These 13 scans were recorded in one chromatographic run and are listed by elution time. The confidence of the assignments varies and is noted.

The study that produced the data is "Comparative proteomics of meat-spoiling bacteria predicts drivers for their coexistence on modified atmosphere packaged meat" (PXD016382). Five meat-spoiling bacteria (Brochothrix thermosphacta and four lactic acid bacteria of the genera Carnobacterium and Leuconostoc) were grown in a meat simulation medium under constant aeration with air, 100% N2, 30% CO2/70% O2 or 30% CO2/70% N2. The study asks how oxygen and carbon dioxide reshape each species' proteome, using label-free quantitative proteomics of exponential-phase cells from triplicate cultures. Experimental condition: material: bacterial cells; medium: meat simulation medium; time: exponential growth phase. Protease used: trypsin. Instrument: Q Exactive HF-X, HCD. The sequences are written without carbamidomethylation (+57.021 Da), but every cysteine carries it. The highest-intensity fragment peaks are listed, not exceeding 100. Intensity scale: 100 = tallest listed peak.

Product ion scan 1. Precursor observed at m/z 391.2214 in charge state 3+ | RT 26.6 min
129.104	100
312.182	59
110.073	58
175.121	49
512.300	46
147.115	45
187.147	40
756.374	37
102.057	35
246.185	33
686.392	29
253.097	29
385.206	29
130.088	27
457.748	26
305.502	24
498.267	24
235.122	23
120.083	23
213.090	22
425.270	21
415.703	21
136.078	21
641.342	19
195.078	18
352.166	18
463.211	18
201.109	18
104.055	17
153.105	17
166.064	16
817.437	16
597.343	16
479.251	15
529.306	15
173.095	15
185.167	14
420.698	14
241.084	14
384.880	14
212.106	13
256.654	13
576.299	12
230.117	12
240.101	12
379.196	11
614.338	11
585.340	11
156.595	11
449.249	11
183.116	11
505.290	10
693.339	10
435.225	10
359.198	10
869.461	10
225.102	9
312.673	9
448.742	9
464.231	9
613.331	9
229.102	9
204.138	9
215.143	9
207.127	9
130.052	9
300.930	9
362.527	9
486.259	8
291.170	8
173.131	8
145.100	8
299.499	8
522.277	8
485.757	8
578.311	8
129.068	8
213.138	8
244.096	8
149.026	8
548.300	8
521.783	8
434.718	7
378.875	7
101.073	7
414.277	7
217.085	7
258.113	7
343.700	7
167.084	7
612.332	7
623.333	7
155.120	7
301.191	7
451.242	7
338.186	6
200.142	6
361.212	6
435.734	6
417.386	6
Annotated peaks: 102.057 = immonium E, 110.073 = immonium H, 156.595 = y2++, 175.121 = y1+, 183.116 = b2-NH3+, 200.142 = b2+, 213.138 = y3++, 256.654 = y4++, 301.191 = b3+, 312.182 = y2+, 338.186 = int. SLH, 384.880 = precursor-NH3+++, 414.277 = b4+, 425.270 = y3+, 485.757 = y8++, 486.259 = y8++ isotope, 498.267 = b9++, 512.300 = y4+, 529.306 = b5+, 623.333 = y5-H2O+, 641.342 = y5+, 756.374 = y6+, 869.461 = y7+
Match: KATIDESLHR picked at isotope +2
Est. probability: 99%
Competing matches: none

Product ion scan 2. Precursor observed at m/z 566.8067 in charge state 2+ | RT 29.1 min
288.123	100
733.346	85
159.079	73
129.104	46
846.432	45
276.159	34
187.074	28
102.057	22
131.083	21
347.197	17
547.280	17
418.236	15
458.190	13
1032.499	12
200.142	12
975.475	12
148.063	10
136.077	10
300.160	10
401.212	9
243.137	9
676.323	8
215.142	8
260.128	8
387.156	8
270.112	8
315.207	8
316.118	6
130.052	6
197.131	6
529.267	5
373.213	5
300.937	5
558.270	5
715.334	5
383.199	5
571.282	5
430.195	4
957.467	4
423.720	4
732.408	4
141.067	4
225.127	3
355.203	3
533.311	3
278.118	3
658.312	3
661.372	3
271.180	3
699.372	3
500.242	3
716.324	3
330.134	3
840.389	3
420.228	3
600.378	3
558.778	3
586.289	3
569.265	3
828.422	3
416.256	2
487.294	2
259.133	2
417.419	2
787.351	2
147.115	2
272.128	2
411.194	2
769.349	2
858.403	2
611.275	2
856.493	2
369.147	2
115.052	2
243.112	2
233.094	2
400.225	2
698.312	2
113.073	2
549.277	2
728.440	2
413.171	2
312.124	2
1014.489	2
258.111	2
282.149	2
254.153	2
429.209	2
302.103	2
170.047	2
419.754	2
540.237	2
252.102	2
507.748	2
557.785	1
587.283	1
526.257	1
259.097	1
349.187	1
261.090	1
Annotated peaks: 102.057 = immonium E, 272.128 = b3+, 349.187 = y3+, 420.228 = y4+, 533.311 = y5+, 557.785 = precursor-H2O++, 558.270 = precursor-NH3++, 661.372 = y6+, 732.408 = y7+
Match: VN[Deamidated]GEAQLASSR
Est. probability: 35%
Competing matches: other - 65%

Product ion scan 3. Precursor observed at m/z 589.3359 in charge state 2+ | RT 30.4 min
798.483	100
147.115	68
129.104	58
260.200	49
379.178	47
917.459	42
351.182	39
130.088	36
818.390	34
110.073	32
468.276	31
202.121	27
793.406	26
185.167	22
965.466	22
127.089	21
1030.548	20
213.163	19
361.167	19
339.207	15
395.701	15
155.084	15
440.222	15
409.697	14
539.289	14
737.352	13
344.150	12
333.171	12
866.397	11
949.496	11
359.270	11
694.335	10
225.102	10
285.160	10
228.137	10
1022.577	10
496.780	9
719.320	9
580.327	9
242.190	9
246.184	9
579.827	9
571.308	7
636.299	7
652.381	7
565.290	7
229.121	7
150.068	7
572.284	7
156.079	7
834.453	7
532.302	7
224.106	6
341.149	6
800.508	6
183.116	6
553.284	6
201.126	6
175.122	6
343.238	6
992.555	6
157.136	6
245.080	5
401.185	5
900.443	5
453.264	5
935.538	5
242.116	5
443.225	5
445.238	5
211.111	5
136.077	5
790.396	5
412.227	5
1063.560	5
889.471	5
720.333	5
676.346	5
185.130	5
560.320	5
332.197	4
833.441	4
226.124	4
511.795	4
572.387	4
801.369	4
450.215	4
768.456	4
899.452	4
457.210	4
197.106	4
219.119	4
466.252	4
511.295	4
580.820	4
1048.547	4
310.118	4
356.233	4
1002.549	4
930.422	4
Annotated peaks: 110.073 = immonium H, 127.089 = a2+, 129.104 = y1-H2O+, 130.088 = y1-NH3+, 147.115 = y1+, 155.084 = b2+, 185.167 = int. VL-CO, 197.106 = int. SH-CO, 213.163 = int. VL, 224.106 = b3-H2O+, 225.102 = int. SH, 242.116 = b3+, 242.190 = y2-H2O+, 260.200 = y2+, 341.149 = int. PEN, 351.182 = a4+, 359.270 = y3+, 361.167 = b4-H2O+, 379.178 = b4+, 401.185 = b8-NH3++, 409.697 = b8++, 440.222 = int. PENV, 468.276 = y8++, 511.795 = y9++, 539.289 = int. PENVV, 560.320 = y10++, 572.387 = y5+, 579.827 = precursor-H2O++, 580.327 = precursor-H2O++ isotope, 719.320 = b7+, 790.396 = a8+, 798.483 = y7+, 801.369 = b8-NH3+, 818.390 = b8+, 889.471 = a9+, 899.452 = b9-H2O+, 917.459 = b9+, 935.538 = y8+, 1002.549 = a10+, 1022.577 = y9+, 1030.548 = b10+
Match: GPSHPENVVLK picked at isotope +1
Est. probability: 99%
Competing matches: none

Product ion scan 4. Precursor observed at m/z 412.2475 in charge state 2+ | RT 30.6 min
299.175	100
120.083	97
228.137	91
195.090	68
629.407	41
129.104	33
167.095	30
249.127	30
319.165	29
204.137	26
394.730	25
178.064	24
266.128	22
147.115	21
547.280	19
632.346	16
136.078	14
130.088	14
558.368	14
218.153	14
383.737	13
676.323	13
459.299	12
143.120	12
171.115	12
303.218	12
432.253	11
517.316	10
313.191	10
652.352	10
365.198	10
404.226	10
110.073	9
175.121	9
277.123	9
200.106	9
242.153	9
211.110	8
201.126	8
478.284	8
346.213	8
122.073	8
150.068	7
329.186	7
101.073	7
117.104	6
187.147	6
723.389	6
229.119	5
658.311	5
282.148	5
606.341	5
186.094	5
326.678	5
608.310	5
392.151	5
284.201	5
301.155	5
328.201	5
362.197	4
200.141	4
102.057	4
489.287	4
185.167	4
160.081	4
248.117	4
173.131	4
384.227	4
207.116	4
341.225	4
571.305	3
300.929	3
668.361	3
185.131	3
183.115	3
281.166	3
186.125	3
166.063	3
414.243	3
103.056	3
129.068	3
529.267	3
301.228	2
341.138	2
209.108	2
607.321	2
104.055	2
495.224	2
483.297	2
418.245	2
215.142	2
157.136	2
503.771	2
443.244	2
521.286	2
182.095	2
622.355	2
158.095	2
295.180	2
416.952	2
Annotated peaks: 101.073 = immonium Q, 110.073 = immonium H, 129.104 = y1-H2O+, 130.088 = y1-NH3+, 147.115 = y1+, 167.095 = a2+, 195.090 = b2+, 200.141 = y2-H2O+, 201.126 = y2-NH3+, 218.153 = y2+, 248.117 = b3-H2O+, 266.128 = b3+, 284.201 = int. AVL, 313.191 = int. LQA, 328.201 = y3-H2O+, 329.186 = y3-NH3+, 341.225 = int. VLQ, 346.213 = y3+, 365.198 = b4+, 383.737 = y7++, 459.299 = y4+, 478.284 = b5+, 558.368 = y5+, 606.341 = b6+, 629.407 = y6+
Match: GHAVLQAK
Est. probability: 99%
Competing matches: none

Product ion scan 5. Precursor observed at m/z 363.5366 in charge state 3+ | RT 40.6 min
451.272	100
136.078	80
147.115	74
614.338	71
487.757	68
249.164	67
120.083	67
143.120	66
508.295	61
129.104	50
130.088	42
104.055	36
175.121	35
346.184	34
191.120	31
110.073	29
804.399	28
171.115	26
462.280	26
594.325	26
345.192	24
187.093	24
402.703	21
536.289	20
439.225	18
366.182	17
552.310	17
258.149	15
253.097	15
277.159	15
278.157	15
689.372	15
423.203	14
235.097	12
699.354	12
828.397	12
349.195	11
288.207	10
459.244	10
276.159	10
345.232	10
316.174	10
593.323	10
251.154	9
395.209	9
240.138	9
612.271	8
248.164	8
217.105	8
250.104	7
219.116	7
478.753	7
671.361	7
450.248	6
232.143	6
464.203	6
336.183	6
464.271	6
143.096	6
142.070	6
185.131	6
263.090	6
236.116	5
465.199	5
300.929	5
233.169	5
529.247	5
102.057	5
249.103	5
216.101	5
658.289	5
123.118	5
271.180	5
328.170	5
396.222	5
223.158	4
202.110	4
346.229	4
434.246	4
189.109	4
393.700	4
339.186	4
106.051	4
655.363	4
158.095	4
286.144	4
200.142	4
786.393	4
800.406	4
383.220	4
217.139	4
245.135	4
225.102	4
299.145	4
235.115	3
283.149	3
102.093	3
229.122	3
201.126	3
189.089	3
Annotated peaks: 102.057 = immonium E, 110.073 = immonium H, 129.104 = y1-H2O+, 130.088 = y1-NH3+, 136.078 = immonium Y, 143.120 = a2+, 147.115 = y1+, 171.115 = b2+, 258.149 = y2-H2O+, 276.159 = y2+, 286.144 = int. GLD, 336.183 = y5-H2O++, 345.192 = y5++, 366.182 = int. LDH, 393.700 = y6-H2O++, 402.703 = y6++, 423.203 = int. GLDH, 439.225 = y3+, 459.244 = y7++, 478.753 = y8-H2O++, 487.757 = y8++, 508.295 = a5+, 529.247 = int. DHLY, 536.289 = b5+, 552.310 = y4+, 671.361 = y5-H2O+, 689.372 = y5+, 786.393 = y6-H2O+, 804.399 = y6+
Match: LGLDHLYEK picked at isotope +1
Est. probability: 99%
Competing matches: none

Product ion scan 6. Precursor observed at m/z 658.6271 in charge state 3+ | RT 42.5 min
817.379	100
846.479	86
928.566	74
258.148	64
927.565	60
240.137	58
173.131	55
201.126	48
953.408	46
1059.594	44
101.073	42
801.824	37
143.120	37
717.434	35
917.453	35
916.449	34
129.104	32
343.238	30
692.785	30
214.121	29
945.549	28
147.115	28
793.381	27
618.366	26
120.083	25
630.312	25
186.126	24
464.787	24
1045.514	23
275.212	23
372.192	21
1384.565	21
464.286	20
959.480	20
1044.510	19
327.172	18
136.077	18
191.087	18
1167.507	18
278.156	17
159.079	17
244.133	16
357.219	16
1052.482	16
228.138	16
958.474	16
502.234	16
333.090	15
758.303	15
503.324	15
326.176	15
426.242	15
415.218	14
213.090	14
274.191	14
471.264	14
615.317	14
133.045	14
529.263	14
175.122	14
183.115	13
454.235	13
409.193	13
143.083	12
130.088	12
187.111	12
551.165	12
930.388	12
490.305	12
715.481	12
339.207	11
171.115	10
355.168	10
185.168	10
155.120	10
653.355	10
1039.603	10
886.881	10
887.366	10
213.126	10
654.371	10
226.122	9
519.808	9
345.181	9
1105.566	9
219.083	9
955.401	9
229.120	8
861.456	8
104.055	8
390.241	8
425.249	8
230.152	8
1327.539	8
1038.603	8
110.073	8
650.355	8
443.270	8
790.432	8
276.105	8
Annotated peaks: 104.055 = immonium M, 110.073 = immonium H, 129.104 = y1-H2O+, 130.088 = y1-NH3+, 133.045 = immonium C(cam), 136.077 = immonium Y, 147.115 = y1+, 173.131 = a2+, 183.115 = b2-H2O+, 201.126 = b2+, 230.152 = a3+, 240.137 = b3-H2O+, 258.148 = b3+, 276.105 = int. SMG, 278.156 = y2+, 333.090 = int. GCD, 345.181 = int. SGIS, 415.218 = y3+, 529.263 = y4+, 630.312 = y5+, 692.785 = y11++, 758.303 = y12++, 793.381 = y6+, 801.824 = y13++, 886.881 = y15++, 930.388 = y16++, 953.408 = y7+, 1052.482 = y8+, 1167.507 = y9+, 1327.539 = y10+, 1384.565 = y11+
Match: LSGISMGCDVCYTNHMK picked at isotope +1
Est. probability: 99%
Competing matches: none

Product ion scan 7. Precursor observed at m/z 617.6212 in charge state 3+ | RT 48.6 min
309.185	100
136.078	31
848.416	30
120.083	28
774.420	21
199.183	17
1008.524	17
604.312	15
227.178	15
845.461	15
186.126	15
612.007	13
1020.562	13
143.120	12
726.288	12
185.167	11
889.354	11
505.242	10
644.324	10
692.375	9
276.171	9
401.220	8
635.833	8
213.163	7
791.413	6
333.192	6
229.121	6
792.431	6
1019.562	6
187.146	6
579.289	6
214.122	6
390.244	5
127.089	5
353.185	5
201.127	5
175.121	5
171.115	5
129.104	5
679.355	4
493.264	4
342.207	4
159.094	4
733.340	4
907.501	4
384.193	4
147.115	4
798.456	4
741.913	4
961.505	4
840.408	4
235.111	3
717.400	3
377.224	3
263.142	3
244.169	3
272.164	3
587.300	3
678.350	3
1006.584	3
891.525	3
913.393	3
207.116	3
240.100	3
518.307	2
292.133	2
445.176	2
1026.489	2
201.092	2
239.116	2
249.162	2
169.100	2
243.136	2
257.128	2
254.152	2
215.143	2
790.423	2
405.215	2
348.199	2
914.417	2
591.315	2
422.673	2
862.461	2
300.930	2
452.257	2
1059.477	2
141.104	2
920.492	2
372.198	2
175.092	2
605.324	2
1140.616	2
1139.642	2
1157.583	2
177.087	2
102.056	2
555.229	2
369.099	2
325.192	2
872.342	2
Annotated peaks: 102.056 = immonium E, 120.083 = immonium F, 136.078 = immonium Y, 159.094 = immonium W, 175.121 = y1+, 384.193 = y3-NH3+, 401.220 = y3+, 445.176 = b9++, 587.300 = y4+, 644.324 = y5+, 726.288 = b8+, 848.416 = y7+, 889.354 = b9+, 961.505 = y8+
Match: GHGSSEGNYIGFGWPER picked at isotope +1
Est. probability: 90%
Competing matches: none

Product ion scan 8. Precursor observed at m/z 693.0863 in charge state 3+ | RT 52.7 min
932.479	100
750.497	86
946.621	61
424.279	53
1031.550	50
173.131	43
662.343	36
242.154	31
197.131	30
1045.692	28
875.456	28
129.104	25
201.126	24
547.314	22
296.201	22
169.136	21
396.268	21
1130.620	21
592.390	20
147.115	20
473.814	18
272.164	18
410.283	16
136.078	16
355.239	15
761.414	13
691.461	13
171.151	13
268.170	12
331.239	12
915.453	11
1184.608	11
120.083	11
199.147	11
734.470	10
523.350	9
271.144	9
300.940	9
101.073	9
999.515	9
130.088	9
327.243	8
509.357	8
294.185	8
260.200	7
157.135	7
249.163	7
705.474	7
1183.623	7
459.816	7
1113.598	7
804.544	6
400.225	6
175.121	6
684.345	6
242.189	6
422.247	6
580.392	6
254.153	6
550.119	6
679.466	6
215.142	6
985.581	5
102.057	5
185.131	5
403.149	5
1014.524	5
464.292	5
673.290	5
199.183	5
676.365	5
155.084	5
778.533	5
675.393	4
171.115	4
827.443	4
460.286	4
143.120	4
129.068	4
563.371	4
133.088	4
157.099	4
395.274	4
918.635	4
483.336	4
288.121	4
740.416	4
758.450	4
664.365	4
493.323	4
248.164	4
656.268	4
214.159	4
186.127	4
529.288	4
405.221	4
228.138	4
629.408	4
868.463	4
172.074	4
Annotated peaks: 101.073 = a2+, 102.057 = immonium E, 129.068 = b2+, 129.104 = y1-H2O+, 130.088 = y1-NH3+, 143.120 = int. GI-CO, 147.115 = y1+, 155.084 = int. PG, 157.099 = int. VG, 157.135 = int. AL-CO, 169.136 = int. PV-CO, 171.115 = int. GI, 171.151 = int. VV-CO, 172.074 = int. GN, 185.131 = int. AL, 197.131 = int. PV, 199.147 = int. VV, 214.159 = a3+, 242.154 = b3+, 242.189 = y2-H2O+, 260.200 = y2+, 268.170 = int. PGI, 271.144 = int. VGN, 288.121 = int. SEA, 296.201 = int. PVV, 327.243 = a4+, 331.239 = y3+, 355.239 = b4+, 395.274 = int. PVVV, 396.268 = int. IKPG, 403.149 = int. DSEA, 424.279 = b9++, 460.286 = y4+, 464.292 = int. PGIPV, 473.814 = b10++, 483.336 = b5+, 523.350 = b11++, 547.314 = y5+, 580.392 = b6+, 592.390 = b13-H2O++, 662.343 = y6+, 740.416 = y15-NH3++, 750.497 = b8+, 761.414 = y7+, 875.456 = y8+, 915.453 = y9-NH3+, 932.479 = y9+, 946.621 = b10+, 1014.524 = y10-NH3+, 1031.550 = y10+, 1045.692 = b11+, 1113.598 = y11-NH3+, 1130.620 = y11+
Match: AGIIKPGIPVVVGNVDSEALK picked at isotope +1
Est. probability: 99%
Competing matches: none

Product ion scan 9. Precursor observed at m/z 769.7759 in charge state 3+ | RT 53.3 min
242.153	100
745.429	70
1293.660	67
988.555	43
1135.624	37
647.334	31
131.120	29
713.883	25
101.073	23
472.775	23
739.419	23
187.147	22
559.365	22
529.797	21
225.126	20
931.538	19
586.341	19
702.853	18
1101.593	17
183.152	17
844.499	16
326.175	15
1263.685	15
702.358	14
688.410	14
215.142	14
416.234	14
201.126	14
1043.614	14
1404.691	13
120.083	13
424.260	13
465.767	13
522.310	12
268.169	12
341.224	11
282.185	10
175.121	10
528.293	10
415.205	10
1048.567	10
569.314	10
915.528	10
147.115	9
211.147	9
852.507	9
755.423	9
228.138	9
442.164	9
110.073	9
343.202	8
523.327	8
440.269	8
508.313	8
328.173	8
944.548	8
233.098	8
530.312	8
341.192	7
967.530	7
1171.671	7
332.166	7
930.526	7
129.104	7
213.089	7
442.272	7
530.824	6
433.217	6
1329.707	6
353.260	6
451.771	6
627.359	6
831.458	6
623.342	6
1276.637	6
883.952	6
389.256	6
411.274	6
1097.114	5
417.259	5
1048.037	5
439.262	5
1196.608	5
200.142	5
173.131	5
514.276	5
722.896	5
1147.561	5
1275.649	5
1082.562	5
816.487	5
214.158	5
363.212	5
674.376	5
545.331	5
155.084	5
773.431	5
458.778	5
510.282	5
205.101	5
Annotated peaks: 101.073 = immonium Q, 110.073 = immonium H, 120.083 = immonium F, 175.121 = y1+, 183.152 = a2+, 211.147 = b2+, 268.169 = b3+, 341.224 = int. GLVA, 389.256 = y3+, 472.775 = b9++, 522.310 = b10++, 559.365 = y5+, 586.341 = b11++, 623.342 = y12-H2O++, 722.896 = b14-H2O++, 745.429 = y7+, 816.487 = b8+, 844.499 = y8+, 931.538 = y9+, 944.548 = b9+, 988.555 = y10+, 1043.614 = b10+, 1097.114 = y21++, 1135.624 = y11+, 1171.671 = b11+, 1263.685 = y12+
Match: LPGLVAHQQVQFGSVGEGLTIR picked at isotope +1
Est. probability: 90%
Competing matches: none

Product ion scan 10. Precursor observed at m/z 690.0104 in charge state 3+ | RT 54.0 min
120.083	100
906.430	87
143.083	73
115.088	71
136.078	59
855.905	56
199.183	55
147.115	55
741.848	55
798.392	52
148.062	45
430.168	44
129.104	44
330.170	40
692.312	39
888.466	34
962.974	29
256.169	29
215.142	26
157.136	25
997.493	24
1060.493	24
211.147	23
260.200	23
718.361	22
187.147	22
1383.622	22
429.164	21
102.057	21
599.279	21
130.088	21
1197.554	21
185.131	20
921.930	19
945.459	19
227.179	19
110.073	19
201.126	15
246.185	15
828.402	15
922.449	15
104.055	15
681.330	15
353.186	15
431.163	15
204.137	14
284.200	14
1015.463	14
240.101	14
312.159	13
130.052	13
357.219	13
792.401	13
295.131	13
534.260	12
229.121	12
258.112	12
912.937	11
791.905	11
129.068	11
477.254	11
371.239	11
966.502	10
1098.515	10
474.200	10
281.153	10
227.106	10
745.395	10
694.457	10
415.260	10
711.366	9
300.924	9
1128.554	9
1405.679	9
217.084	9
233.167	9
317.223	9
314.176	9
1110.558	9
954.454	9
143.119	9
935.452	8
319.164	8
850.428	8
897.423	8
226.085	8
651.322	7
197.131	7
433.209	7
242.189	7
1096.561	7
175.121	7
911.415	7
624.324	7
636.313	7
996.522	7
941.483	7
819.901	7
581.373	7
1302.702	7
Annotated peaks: 102.057 = immonium E, 110.073 = immonium H, 115.088 = a2+, 120.083 = immonium F, 129.104 = y1-H2O+, 130.088 = y1-NH3+, 143.083 = b2+, 147.115 = y1+, 157.136 = int. AL-CO, 185.131 = int. AL, 187.147 = int. LT-CO, 197.131 = int. LT-H2O, 201.126 = int. DI-CO, 215.142 = int. LT, 217.084 = int. TD, 229.121 = int. DI, 246.185 = y2+, 256.169 = b3+, 312.159 = int. LTD-H2O, 317.223 = y3+, 330.170 = int. LTD, 357.219 = b4+, 477.254 = y4+, 599.279 = y10++, 624.324 = y5+, 692.312 = y12++, 711.366 = y6+, 741.848 = y13++, 798.392 = y7+, 855.905 = y15++, 897.423 = y16-H2O++, 906.430 = y16++, 911.415 = b17++, 945.459 = y8+, 954.454 = y17-NH3++, 962.974 = y17++, 1060.493 = y9+, 1197.554 = y10+, 1383.622 = y12+
Match: AALTDIVGEHDFSSFCAVK picked at isotope +1
Est. probability: 99%
Competing matches: none

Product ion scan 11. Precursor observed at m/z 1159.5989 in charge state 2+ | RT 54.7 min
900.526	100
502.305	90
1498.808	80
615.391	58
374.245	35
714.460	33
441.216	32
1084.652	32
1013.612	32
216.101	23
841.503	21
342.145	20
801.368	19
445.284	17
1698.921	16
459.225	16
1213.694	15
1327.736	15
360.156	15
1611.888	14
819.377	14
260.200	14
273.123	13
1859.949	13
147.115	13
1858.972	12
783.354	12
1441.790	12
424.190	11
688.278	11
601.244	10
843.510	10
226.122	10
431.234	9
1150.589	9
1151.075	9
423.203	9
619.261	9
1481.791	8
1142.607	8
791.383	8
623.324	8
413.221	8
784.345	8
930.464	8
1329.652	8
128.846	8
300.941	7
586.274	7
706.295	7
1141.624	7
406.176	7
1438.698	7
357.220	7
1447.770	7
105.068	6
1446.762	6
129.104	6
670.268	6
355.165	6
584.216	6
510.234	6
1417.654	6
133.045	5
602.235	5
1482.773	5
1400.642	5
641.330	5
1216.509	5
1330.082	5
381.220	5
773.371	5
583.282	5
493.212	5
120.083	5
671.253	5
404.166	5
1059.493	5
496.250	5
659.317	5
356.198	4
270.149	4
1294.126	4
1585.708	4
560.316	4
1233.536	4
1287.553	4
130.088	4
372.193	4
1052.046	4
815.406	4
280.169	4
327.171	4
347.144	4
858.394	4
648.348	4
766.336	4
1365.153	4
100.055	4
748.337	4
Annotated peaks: 129.104 = y1-H2O+, 130.088 = y1-NH3+, 133.045 = immonium C(cam), 147.115 = y1+, 216.101 = b2+, 260.200 = y2+, 273.123 = b3+, 342.145 = b4-H2O+, 347.144 = int. SVC, 356.198 = int. LGAN, 357.220 = y3-NH3+, 360.156 = b4+, 372.193 = int. QGSV, 374.245 = y3+, 404.166 = int. GSVC, 431.234 = a5+, 441.216 = b5-H2O+, 445.284 = y4+, 459.225 = b5+, 502.305 = y5+, 601.244 = b6-H2O+, 602.235 = b6-NH3+, 615.391 = y6+, 619.261 = b6+, 688.278 = b7-H2O+, 706.295 = b7+, 714.460 = y7+, 791.383 = a8+, 801.368 = b8-H2O+, 819.377 = b8+, 843.510 = y8+, 858.394 = b9-H2O+, 900.526 = y9+, 1013.612 = y10+, 1084.652 = y11+, 1213.694 = y12+, 1216.509 = b12-NH3+, 1233.536 = b12+, 1287.553 = b13-NH3+, 1327.736 = y13+, 1400.642 = b14-NH3+, 1417.654 = b14+, 1441.790 = y14+, 1481.791 = y15-NH3+, 1498.808 = y15+, 1585.708 = b16-H2O+, 1611.888 = y16+, 1698.921 = y17+, 1858.972 = y18+
Match: SQGSVCSIGNNEAIGEVLGANLK picked at isotope +1
Est. probability: 99%
Competing matches: none

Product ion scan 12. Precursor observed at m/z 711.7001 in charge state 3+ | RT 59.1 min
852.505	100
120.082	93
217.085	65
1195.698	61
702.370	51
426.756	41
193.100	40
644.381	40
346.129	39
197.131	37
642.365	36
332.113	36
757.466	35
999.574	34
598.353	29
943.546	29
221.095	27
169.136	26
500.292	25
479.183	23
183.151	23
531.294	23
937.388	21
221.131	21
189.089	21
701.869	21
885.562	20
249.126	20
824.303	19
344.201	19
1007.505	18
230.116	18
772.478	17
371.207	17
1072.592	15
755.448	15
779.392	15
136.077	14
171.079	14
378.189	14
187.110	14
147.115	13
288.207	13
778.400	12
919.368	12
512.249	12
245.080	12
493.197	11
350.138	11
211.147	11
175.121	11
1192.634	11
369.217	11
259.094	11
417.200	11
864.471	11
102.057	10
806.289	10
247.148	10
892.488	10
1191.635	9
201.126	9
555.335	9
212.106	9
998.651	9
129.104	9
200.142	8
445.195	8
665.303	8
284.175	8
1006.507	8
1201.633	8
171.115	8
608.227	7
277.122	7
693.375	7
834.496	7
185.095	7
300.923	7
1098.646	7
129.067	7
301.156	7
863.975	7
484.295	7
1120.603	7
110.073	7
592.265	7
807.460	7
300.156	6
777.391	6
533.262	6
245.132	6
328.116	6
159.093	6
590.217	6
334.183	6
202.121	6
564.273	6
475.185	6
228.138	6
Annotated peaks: 102.057 = immonium E, 110.073 = immonium H, 120.082 = immonium F, 129.104 = y1-H2O+, 147.115 = y1+, 169.136 = int. PV-CO, 183.151 = int. IP-CO, 189.089 = a2+, 197.131 = int. PV, 201.126 = int. IS, 211.147 = int. IP, 217.085 = b2+, 221.131 = int. FT-CO, 245.080 = int. DE, 245.132 = int. FP, 247.148 = int. VF, 249.126 = int. FT, 277.122 = int. EF, 284.175 = y2+, 328.116 = b3-H2O+, 332.113 = int. TDD, 344.201 = int. PVF, 346.129 = b3+, 369.217 = int. PISA, 371.207 = y3+, 426.756 = y8++, 445.195 = int. TDDI, 475.185 = b4-H2O+, 479.183 = int. FTDD, 484.295 = y4+, 493.197 = b4+, 500.292 = y9++, 555.335 = y5+, 598.353 = y11++, 642.365 = y6+, 755.448 = y7+, 806.289 = b7-H2O+, 824.303 = b7+, 834.496 = y8-H2O+, 852.505 = y8+, 937.388 = b8+, 999.574 = y9+, 1007.505 = y18-NH3++, 1098.646 = y10+, 1195.698 = y11+
Match: TDEFTDDIPVFPISAISHK picked at isotope +1
Est. probability: 99%
Competing matches: none

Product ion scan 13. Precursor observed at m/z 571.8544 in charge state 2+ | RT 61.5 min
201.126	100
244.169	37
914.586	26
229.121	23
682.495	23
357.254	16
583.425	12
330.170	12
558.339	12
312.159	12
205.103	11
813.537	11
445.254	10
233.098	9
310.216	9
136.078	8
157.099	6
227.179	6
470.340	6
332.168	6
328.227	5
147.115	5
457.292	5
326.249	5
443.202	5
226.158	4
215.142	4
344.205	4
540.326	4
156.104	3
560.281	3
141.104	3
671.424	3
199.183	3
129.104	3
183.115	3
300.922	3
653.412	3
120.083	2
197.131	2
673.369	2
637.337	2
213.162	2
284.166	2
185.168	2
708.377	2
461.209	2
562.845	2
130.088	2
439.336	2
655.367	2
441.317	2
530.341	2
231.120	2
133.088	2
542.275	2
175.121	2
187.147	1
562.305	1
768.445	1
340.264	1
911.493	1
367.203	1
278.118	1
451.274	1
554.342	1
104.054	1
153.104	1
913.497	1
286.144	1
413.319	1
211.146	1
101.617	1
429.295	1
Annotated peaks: 104.054 = immonium M, 129.104 = y1-H2O+, 130.088 = y1-NH3+, 147.115 = y1+, 185.168 = int. VL-CO, 187.147 = int. IT-CO, 197.131 = int. IT-H2O, 199.183 = int. LI-CO, 201.126 = a2+, 205.103 = int. TM-CO, 211.146 = int. LP, 213.162 = int. VL, 215.142 = int. IT, 226.158 = y2-H2O+, 227.179 = int. LI, 229.121 = b2+, 231.120 = int. MV, 233.098 = int. TM, 244.169 = y2+, 312.159 = b3-H2O+, 326.249 = int. VLI, 330.170 = b3+, 332.168 = int. TMV, 340.264 = int. LIL, 344.205 = int. MVL, 357.254 = y3+, 439.336 = int. VLIL, 443.202 = b4-H2O+, 445.254 = int. ITMV, 457.292 = int. MVLI, 461.209 = b4+, 470.340 = y4+, 542.275 = b5-H2O+, 560.281 = b5+, 562.845 = precursor-H2O++, 583.425 = y5+, 673.369 = b6+, 682.495 = y6+, 768.445 = b7-H2O+, 813.537 = y7+, 914.586 = y8+
Match: DITMVLILPK
Est. probability: 99%
Competing matches: none